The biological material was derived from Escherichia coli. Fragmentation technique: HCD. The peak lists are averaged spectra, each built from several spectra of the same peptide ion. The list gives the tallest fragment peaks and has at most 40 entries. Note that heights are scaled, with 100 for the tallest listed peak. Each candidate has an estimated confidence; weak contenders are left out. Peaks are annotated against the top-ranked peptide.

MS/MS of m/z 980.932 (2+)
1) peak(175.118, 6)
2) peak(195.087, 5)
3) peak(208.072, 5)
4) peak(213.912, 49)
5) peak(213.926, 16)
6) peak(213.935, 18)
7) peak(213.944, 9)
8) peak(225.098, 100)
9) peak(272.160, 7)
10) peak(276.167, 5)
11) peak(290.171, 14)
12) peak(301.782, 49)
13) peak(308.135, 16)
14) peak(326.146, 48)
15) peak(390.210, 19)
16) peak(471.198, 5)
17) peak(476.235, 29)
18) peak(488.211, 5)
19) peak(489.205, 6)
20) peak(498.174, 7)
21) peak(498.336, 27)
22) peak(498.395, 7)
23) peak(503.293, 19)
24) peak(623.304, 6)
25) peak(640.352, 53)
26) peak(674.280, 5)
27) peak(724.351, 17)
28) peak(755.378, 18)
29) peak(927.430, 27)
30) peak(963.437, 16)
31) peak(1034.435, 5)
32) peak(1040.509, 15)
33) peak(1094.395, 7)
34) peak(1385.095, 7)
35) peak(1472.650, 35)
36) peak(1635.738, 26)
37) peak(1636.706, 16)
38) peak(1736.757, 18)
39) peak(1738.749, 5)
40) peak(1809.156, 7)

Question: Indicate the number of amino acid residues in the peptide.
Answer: 17 residues.

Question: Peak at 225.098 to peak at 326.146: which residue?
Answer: The residue mass of threonine (T) is 101.048, which matches the gap of 101.048.

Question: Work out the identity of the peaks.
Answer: y1 = 175.118 | b2 = 225.098 | y2 = 276.167 | b3-H2O = 308.135 | b3 = 326.146 | y3 = 390.210 | b4-H2O = 471.198 | b4 = 489.205 | y4 = 503.293 | y5 = 640.352 | y6 = 755.378 | y8 = 927.430 | b9 = 1034.435 | y9 = 1040.509 | y13 = 1472.650 | y14 = 1635.738 | y15 = 1736.757

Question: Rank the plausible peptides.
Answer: {"SHTYGC(cam)SQLGDDHINTR": 0.99}

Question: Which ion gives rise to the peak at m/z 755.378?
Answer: What appears at m/z 755.378 is y6, namely the last 6 residues (DHINTR), charge 1+.

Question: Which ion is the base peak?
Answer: At m/z 225.098: b2, corresponding to the first 2 residues (SH), charge 1+.

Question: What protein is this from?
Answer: Altronate dehydratase (uxaA, P42604), residues 161 to 177.